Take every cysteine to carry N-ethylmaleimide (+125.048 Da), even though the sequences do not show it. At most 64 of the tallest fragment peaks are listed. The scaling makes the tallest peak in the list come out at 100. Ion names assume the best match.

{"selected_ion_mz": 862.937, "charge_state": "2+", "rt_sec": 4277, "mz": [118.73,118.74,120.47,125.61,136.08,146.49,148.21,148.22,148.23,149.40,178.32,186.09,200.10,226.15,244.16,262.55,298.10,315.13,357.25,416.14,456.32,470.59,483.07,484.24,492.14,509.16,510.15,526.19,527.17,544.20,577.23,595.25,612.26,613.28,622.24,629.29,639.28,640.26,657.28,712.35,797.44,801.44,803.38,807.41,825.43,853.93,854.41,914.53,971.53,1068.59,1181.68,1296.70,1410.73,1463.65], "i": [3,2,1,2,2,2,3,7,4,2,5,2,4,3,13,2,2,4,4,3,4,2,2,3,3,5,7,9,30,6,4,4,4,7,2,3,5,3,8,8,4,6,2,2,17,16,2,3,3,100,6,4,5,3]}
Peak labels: 1068.59 [y10], 527.17 [b5-NH3], 853.93 [parent-H2O²⁺], 244.16 [y2], 526.19 [b5-H2O], 657.28 [b6], 613.28 [int(PGLTDE)], 801.44 [y7], 1181.68 [y11], 544.20 [b5], 1410.73 [y13], 639.28 [b6-H2O], 357.25 [y3], 1296.70 [y12], 315.13 [b3], 456.32 [y4], 971.53 [y9], 640.26 [b6-NH3], 914.53 [y8], 416.14 [int(GEND)], 629.29 [a6], 226.15 [y2-H2O], 484.24 [int(PGLTD)], 298.10 [b3-NH3], 186.09 [b2]
Interpretation: QGENDIPGLTDEVLPK [0.99]
Mods: none | Formula: C74H121N19O28 | Explained intensity: 69% | Bond coverage: 11 of 15 | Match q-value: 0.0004 | Neutral mass: 1723.859 Da | Order taken from the database: Q1-G2, T10-E12, P15-K16

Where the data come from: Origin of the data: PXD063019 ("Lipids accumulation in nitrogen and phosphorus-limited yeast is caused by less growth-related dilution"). The study's record names Yarrowia lipolytica and Rhodotorula toruloides. Cryomilled cells lysed in SDS, reduced, NEM-alkylated, methanol-chloroform precipitated, UPS2 spiked, LysC/trypsin digested, medium-pH reverse-phase fractionated into 24 fractions; label-free DDA on nLC-1200 with Orbitrap Fusion Lumos, 90-min gradient. Conditions of this sample: strain: IFO0880; material: cells; method: label-free data-dependent acquisition, Orbitrap Fusion Lumos. The protease used was trypsin. MS/MS fragmentation: HCD.